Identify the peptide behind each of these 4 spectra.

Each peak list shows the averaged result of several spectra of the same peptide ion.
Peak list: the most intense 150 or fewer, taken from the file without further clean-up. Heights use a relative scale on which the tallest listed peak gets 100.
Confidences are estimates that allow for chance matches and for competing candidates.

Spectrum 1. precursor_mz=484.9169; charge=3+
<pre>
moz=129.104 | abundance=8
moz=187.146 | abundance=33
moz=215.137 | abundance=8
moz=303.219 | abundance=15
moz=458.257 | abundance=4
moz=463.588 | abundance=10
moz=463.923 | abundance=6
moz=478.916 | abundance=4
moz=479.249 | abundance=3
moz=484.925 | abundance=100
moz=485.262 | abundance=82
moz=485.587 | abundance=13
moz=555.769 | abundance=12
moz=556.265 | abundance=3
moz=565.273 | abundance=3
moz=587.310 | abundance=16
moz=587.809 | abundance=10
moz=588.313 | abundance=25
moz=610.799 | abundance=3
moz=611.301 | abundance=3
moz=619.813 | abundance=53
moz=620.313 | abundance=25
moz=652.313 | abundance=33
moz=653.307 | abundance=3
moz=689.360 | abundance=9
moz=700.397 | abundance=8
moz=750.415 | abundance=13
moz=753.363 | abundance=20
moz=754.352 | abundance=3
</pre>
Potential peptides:
  TLKDELTSM[Oxidation]DRK [0.99]
Fragment ions:
y1-H2O	129.104
a2	187.146
b2	215.137
y2	303.219
b4	458.257
precursor-CH4SO 3+	463.588
precursor-CH4SO 3+ M+1	463.923
precursor-H2O 3+	478.916
precursor-H2O 3+ M+1	479.249
precursor 3+	484.925
precursor 3+ M+1	485.262
y9 2+	555.769
y9 2+ M+1	556.265
y4	565.273
b5	587.310
y10-CH4SO 2+	587.809
y5-CH4SO	588.313
y10-H2O 2+	610.799
y10-H2O 2+ M+1	611.301
y10 2+	619.813
y10 2+ M+1	620.313
y5	652.313
y5 M+1	653.307
y6-CH4SO	689.360
b6	700.397
y6	753.363

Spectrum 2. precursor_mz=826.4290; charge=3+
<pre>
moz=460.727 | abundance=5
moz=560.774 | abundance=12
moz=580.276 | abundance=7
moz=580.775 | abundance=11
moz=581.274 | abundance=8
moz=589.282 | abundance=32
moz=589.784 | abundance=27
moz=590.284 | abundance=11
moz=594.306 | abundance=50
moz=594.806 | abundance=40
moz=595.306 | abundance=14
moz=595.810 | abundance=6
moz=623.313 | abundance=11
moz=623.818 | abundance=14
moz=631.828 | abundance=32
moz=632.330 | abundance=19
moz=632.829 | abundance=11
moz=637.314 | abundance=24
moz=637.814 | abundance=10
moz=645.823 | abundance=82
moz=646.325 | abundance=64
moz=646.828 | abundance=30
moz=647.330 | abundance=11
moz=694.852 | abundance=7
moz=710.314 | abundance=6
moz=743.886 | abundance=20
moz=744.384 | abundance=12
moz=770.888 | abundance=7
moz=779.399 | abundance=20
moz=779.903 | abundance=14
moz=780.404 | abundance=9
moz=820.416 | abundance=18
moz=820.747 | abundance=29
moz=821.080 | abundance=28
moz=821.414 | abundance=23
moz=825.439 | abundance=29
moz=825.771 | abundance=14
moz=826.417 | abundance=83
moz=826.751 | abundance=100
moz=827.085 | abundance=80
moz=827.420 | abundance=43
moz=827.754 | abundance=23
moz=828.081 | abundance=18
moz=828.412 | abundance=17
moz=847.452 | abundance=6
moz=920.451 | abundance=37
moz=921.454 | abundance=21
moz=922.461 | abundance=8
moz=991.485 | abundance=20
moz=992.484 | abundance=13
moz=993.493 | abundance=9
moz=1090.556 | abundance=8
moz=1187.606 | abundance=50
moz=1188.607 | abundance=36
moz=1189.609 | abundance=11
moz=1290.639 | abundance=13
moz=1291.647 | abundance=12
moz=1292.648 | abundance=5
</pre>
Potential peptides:
  QSFHILHEQGIPVAPLWDSFR [0.90]
Fragment ions:
y7 2+	460.727
b9 2+	560.774
b10-H2O 2+	580.276
b10-NH3 2+	580.775
b10-NH3 2+ M+1	581.274
b10 2+	589.282
b10 2+ M+1	589.784
b10 2+ M+2	590.284
y10 2+	594.306
y10 2+ M+1	594.806
y10 2+ M+2	595.306
y10 2+ M+3	595.810
b11-NH3 2+	637.314
b11-NH3 2+ M+1	637.814
b11 2+	645.823
b11 2+ M+1	646.325
b11 2+ M+2	646.828
b11 2+ M+3	647.330
y5	710.314
b13 2+	743.886
b13 2+ M+1	744.384
b14-NH3 2+	770.888
b14 2+	779.399
b14 2+ M+1	779.903
b14 2+ M+2	780.404
precursor-H2O 3+	820.416
precursor-H2O 3+ M+1	820.747
precursor-H2O 3+ M+2	821.080
precursor-H2O 3+ M+3	821.414
precursor 3+	826.417
precursor 3+ M+1	826.751
precursor 3+ M+2	827.085
precursor 3+ M+3	827.420
y7	920.451
y7 M+1	921.454
y7 M+2	922.461
y8	991.485
y8 M+1	992.484
y8 M+2	993.493
y9	1090.556
y10	1187.606
y10 M+1	1188.607
y10 M+2	1189.609
b11	1290.639
b11 M+1	1291.647
b11 M+2	1292.648

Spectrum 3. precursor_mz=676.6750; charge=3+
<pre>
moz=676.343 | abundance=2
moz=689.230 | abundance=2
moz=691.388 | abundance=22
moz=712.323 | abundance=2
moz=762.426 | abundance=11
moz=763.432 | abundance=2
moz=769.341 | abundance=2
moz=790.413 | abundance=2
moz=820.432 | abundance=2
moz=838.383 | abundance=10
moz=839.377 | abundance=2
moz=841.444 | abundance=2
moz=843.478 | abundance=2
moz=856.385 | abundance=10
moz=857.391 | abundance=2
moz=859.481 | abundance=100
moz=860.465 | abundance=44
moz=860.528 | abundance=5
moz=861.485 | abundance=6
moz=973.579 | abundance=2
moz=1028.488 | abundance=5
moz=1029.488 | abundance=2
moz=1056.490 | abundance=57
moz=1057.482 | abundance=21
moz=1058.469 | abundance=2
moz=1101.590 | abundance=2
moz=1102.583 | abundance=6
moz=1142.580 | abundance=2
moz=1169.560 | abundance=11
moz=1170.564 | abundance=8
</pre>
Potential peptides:
  RPGDGSAAGSAELPASLATGSR [0.90]
Fragment ions:
y7	691.388
b8	712.323
y8	762.426
y8 M+1	763.432
b9	769.341
b10-H2O	838.383
b10-H2O M+1	839.377
y9-H2O	841.444
b10	856.385
b10 M+1	857.391
y9	859.481
a12	1028.488
a12 M+1	1029.488
b12	1056.490
b12 M+1	1057.482
b12 M+2	1058.469
y11	1101.590
b13	1169.560
b13 M+1	1170.564

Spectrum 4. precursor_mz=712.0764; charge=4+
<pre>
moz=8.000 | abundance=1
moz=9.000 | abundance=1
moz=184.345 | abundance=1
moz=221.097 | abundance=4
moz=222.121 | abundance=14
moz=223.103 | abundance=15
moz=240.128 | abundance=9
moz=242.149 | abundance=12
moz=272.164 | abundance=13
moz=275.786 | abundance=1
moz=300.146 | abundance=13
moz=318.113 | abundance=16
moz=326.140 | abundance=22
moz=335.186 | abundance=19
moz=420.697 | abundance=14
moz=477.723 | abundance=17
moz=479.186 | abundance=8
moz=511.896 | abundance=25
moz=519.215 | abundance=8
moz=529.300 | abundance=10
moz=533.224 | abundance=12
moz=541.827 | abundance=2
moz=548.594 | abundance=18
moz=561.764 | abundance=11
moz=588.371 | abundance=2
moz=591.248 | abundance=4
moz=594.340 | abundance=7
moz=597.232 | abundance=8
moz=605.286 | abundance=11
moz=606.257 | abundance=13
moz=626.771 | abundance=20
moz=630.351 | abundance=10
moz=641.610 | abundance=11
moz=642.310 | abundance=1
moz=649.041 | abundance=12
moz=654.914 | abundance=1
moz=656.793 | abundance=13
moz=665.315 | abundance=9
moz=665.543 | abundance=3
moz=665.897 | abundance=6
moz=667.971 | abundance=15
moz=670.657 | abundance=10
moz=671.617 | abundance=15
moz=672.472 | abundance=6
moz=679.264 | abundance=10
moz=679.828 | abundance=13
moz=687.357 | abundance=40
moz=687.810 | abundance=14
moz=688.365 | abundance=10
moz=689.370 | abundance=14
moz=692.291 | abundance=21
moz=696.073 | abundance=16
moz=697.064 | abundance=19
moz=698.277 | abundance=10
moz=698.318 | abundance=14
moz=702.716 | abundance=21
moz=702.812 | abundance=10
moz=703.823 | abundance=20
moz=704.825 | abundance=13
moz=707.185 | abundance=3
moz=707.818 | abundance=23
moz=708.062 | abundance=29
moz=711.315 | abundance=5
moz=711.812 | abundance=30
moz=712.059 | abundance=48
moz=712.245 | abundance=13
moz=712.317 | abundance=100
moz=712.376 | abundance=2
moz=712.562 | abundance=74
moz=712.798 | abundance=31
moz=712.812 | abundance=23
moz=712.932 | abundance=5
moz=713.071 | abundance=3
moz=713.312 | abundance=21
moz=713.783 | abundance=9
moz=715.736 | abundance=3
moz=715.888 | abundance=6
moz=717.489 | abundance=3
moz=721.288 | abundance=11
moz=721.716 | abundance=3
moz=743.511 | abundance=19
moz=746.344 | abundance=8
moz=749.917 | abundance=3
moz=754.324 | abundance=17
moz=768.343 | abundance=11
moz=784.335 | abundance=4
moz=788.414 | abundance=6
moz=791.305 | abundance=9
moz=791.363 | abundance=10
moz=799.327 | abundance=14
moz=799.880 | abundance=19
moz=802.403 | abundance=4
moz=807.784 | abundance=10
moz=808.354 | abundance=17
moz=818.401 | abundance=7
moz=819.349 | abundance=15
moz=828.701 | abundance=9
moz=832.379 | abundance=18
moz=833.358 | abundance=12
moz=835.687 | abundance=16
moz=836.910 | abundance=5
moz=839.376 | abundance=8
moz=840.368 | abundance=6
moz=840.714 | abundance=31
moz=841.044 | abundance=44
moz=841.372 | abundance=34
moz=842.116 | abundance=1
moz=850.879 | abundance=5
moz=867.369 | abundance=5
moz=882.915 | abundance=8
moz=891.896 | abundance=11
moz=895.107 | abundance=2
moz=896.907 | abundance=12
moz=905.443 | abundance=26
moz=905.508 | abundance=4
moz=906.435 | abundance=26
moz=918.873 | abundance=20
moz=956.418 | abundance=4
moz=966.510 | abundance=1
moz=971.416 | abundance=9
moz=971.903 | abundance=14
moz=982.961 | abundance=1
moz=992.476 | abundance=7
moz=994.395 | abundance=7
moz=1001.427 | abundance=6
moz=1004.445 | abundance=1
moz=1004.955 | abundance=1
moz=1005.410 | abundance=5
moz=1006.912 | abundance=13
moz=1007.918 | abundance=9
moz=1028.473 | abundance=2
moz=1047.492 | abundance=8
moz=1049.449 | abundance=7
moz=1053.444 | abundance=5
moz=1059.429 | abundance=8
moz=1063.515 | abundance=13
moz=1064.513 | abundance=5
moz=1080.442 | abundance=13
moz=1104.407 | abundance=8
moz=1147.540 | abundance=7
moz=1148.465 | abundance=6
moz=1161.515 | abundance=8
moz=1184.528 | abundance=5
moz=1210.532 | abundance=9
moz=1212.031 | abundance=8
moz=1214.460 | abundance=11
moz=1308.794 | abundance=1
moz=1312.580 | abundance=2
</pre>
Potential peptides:
  TSHPTTESNQTQHSVM[Oxidation]ASSMGTEKPR [0.99]
Fragment ions:
y2	272.164
int. PTT	300.146
b3	326.140
y6-H2O 2+	335.186
y14 3+	511.896
y4	529.300
b10-H2O 2+	533.224
y5	630.351
b12 2+	656.793
y6	687.357
y6 M+1	688.365
precursor-CH4SO 4+	696.073
precursor-NH3 4+	707.818
precursor-NH3 4+ M+1	708.062
precursor 4+	712.059
precursor 4+ M+1	712.317
precursor 4+ M+2	712.562
precursor 4+ M+3	712.812
b7	754.324
y22 3+	808.354
y7	818.401
y23 3+	840.714
y23 3+ M+1	841.044
y23 3+ M+2	841.372
b16 2+	891.896
y8	905.443
y8 M+1	906.435
b17-NH3 2+	918.873
y9	992.476
b19-H2O 2+	1005.410
y10	1063.515
y10 M+1	1064.513
y21 2+	1161.515
b11	1184.528
y11	1210.532
y22 2+	1212.031
b23-H2O 2+	1214.460
b12	1312.580

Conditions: Taxon: Zea mays. Which fragmentation method? CID.